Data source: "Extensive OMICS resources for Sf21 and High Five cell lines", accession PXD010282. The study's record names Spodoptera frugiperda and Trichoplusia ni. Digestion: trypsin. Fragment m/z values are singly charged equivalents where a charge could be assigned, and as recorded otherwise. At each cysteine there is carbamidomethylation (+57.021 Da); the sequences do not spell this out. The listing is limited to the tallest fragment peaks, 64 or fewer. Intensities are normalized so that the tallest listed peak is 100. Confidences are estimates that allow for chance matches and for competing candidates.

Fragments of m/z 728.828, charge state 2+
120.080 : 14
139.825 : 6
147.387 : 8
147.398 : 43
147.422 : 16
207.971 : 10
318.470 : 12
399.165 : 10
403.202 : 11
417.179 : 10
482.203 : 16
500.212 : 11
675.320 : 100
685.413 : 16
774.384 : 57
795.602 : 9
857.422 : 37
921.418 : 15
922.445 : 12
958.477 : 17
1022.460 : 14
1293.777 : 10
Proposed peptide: EGFTTM[Oxidation]VSNAGGNR (very likely)
Modifications: oxidation on M6; Monoisotopic mass: 1455.6412 Da; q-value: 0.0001; Source protein: Nucleolar protein 10 (LOC113501403, A0A7E5WCF9); Observed mass: 1455.641 Da; Order taken from the database: E1-T4, S8-A10, G11-R14
Fragment matches:
120.08 immonium F
403.20 y4
417.18 b4-H2O
675.32 y7
774.38 y8
857.42 y9-CH4SO
921.42 y9
1022.46 y10